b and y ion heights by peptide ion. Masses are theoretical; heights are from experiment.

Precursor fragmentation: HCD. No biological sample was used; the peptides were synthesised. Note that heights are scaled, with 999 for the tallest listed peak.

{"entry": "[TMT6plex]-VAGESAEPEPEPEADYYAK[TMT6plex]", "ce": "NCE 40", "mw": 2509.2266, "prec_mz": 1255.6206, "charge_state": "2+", "mz": [329.239, 376.276, 400.276, 447.313, 457.297, 586.340, 610.376, 673.372, 744.409, 773.440, 873.452, 888.466, 959.504, 970.504, 1027.476, 1088.546, 1099.547, 1185.599, 1196.600, 1314.641, 1325.642, 1411.694, 1540.737, 1637.790, 1737.802], "rel": [809, 659, 480, 579, 300, 749, 400, 799, 649, 689, 999, 180, 190, 110, 20, 40, 280, 509, 10, 30, 90, 250, 10, 110, 20], "assignment": ["b1", "y1", "b2", "y2", "b3", "b4", "y3", "b5", "b6", "y4", "b7", "y5", "y6", "b8", "y16++", "y7", "b9", "y8", "b10", "y9", "b11", "y10", "y11", "y12", "b15"]}

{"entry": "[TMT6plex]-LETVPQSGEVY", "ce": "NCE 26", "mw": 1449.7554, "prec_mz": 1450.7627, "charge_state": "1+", "mz": [343.254, 472.297, 573.345, 672.413, 769.466, 779.357, 878.425, 897.524, 984.556, 1041.578, 1170.620, 1269.689], "rel": [50, 90, 240, 999, 20, 320, 20, 60, 40, 20, 70, 90], "assignment": ["b1", "b2", "b3", "b4", "b5", "y7", "y8", "b6", "b7", "b8", "b9", "b10"]}

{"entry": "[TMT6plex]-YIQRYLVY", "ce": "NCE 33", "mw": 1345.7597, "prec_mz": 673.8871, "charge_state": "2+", "mz": [182.081, 281.150, 393.234, 395.742, 477.274, 477.774, 506.318, 533.816, 583.350, 634.376, 713.398, 841.457, 954.541], "rel": [140, 180, 260, 380, 140, 90, 190, 579, 999, 60, 60, 90, 180], "assignment": ["y1", "y2", "b1", "b4++", "b5++", "y7++", "b2", "b6++", "b7++", "b3", "y5", "y6", "y7"]}

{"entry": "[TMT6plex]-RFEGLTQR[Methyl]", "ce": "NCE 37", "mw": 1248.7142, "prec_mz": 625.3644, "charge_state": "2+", "mz": [189.135, 317.193, 360.206, 386.271, 416.748, 418.241, 467.271, 531.301, 533.340, 588.346, 662.382, 717.389, 719.404, 832.488, 864.457, 933.536, 1061.594], "rel": [769, 30, 30, 220, 20, 30, 30, 130, 30, 999, 120, 70, 30, 40, 290, 80, 160], "assignment": ["y1", "y2", "b4++", "b1", "b5++", "y3", "b6++", "b7++", "b2", "y5", "b3", "y6", "b4", "b5", "y7", "b6", "b7"]}

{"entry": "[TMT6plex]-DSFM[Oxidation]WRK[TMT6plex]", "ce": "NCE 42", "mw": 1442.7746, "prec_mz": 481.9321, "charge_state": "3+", "mz": [266.692, 345.197, 359.732, 376.276, 432.229, 532.377, 534.760, 550.300, 579.298, 726.333], "rel": [100, 629, 210, 999, 949, 30, 20, 70, 749, 40], "assignment": ["y2++", "b1", "y3++", "y1", "b2", "y2", "b6++", "y6++", "b3", "b4"]}

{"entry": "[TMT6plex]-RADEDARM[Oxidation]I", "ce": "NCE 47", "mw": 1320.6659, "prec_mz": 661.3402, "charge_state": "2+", "mz": [132.102, 386.271, 408.706, 444.225, 457.308, 506.276, 522.275, 572.335, 701.378, 816.405, 887.442], "rel": [97, 370, 564, 113, 193, 97, 193, 548, 193, 999, 258], "assignment": ["y1", "b1", "b5++", "b6++", "b2", "y4", "b7++", "b3", "b4", "b5", "b6"]}

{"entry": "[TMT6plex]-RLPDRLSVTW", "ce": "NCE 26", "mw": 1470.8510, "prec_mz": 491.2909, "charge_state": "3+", "mz": [193.639, 205.097, 250.181, 306.145, 356.221, 386.271, 434.272, 534.330, 583.864, 634.388, 711.435, 761.430, 973.510, 1086.594], "rel": [100, 766, 67, 483, 649, 33, 117, 150, 466, 999, 50, 350, 133, 33], "assignment": ["b1++", "y1", "b2++", "y2", "b4++", "b1", "b5++", "b7++", "b8++", "b9++", "b4", "y6", "y8", "y9"]}

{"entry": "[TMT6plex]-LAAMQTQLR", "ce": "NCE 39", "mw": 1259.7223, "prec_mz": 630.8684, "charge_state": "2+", "mz": [175.119, 288.203, 343.254, 414.291, 416.262, 485.328, 517.309, 616.369, 645.368, 744.428, 776.408, 845.475, 847.445, 918.483, 973.534], "rel": [999, 130, 759, 549, 90, 949, 110, 689, 90, 470, 170, 200, 280, 609, 160], "assignment": ["y1", "y2", "b1", "b2", "y3", "b3", "y4", "b4", "y5", "b5", "y6", "b6", "y7", "y8", "b7"]}

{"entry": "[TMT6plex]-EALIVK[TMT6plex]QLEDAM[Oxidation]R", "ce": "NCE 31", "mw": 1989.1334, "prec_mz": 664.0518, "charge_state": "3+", "mz": [175.119, 393.191, 556.876, 620.905, 677.447, 741.968, 799.482, 835.000, 908.518], "rel": [222, 333, 111, 111, 111, 222, 999, 222, 111], "assignment": ["y1", "y3", "b6++", "b7++", "b8++", "b9++", "b10++", "b11++", "b12++"]}

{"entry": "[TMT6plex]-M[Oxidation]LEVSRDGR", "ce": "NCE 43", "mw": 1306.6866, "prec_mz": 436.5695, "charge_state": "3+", "mz": [175.119, 232.140, 252.138, 295.654, 345.188, 347.167, 377.206, 409.709, 466.251, 490.290, 590.300, 619.332, 931.496], "rel": [180, 999, 60, 40, 300, 200, 110, 90, 160, 50, 10, 20, 20], "assignment": ["y1", "y2", "y4++", "y5++", "y6++", "y3", "b1", "y7++", "y8++", "b2", "y5", "b3", "y8"]}

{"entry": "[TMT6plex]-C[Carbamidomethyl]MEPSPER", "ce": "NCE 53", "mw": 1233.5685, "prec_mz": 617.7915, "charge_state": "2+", "mz": [175.119, 390.201, 401.214, 488.246, 521.241, 585.299, 650.284, 747.337, 834.369, 845.382], "rel": [999, 949, 130, 40, 360, 310, 380, 60, 50, 40], "assignment": ["y1", "b1", "y3", "y4", "b2", "y5", "b3", "b4", "b5", "y7"]}

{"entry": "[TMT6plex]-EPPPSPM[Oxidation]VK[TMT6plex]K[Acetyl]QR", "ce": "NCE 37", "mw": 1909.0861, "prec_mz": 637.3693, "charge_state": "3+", "mz": [175.119, 303.178, 359.213, 415.774, 456.266, 465.308, 473.283, 553.318, 587.352, 630.868, 650.371, 679.395, 719.412, 727.921, 737.403, 776.448, 830.541, 868.495, 1357.782], "rel": [160, 20, 999, 10, 240, 30, 20, 10, 30, 10, 10, 50, 50, 110, 90, 130, 20, 10, 10], "assignment": ["y1", "y2", "b1", "y4++", "b2", "y5++", "y3", "b3", "y7++", "y8++", "b4", "y9++", "b9++", "y10++", "b5", "y11++", "y4", "b11++", "y9"]}

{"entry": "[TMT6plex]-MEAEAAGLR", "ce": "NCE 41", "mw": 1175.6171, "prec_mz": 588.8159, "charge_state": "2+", "mz": [175.119, 288.203, 345.224, 361.211, 416.262, 487.299, 490.253, 561.290, 616.341, 687.378, 690.333, 761.370, 816.421, 832.407, 889.429], "rel": [999, 60, 90, 270, 100, 470, 400, 310, 70, 310, 769, 529, 180, 230, 340], "assignment": ["y1", "y2", "y3", "b1", "y4", "y5", "b2", "b3", "y6", "y7", "b4", "b5", "y8", "b6", "b7"]}